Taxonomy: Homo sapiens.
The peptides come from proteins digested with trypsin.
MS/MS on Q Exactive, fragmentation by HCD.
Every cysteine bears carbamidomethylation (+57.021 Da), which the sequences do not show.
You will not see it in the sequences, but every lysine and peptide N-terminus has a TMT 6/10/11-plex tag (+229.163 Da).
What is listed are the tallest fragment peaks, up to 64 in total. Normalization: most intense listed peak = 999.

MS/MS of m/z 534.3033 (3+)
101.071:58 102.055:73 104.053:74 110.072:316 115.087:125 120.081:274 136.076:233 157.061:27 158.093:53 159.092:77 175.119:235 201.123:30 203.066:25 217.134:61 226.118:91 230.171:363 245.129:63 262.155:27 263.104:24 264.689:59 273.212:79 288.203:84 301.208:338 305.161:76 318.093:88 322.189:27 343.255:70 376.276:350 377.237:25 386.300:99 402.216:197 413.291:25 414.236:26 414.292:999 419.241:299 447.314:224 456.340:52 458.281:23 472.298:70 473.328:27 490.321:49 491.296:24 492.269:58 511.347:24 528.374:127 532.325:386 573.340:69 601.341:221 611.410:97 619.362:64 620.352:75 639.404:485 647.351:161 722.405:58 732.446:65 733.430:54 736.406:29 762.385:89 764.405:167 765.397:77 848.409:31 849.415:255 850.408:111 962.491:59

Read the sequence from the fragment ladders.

The neutral mass of the precursor (m/z 534.3033, 3+) is 1599.888 Da.

y ladder, read from the C-terminal end, beginning with water plus a proton (19.018):
y1 175.119: +156.101 = R
y2 322.189: +147.070 = F
y3 419.241: +97.052 = P
y4 532.325: +113.084 = L/I
y5 647.351: +115.026 = D
y6 762.385: +115.034 = D
y7 849.415: +87.030 = S
y8 962.491: +113.076 = L/I
Last y -> MH+ (whole peptide): 638.40 = an unassigned stretch

The b ladder begins at 1.007 (a proton) and is read from the N-terminus:
b1 301.208: +300.201 = A with the terminal +229.16
b2 414.292: +113.084 = L/I
b3 511.347: +97.055 = P
b4 639.404: +128.057 = Q

The peptide matched here is ALPQLSDDIPFR; its mass is calculated as 1599.882 Da. The masses do not tell L from I, so that choice is not read from the ladders.

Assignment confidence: near certain, 99%
Annotation:
- 175.119: y1
- 322.189: y2
- 419.241: y3
- 532.325: y4
- 647.351: y5
- 762.385: y6
- 849.415: y7
- 962.491: y8
- 301.208: b1
- 414.292: b2
- 511.347: b3
- 639.404: b4
- 158.093: y1-NH3
- 305.161: y2-NH3
- 402.216: y3-NH3
- 273.212: a1
- 386.300: a2
- 611.410: a4
- 201.123: int. LS
- 203.066: int. SD
- 217.134: int. PF-CO
- 226.118: int. PQ
- 245.129: int. PF
- 318.093: int. SDD
- 101.071: imm. Q
- 120.081: imm. F
- 230.171: cleaved tag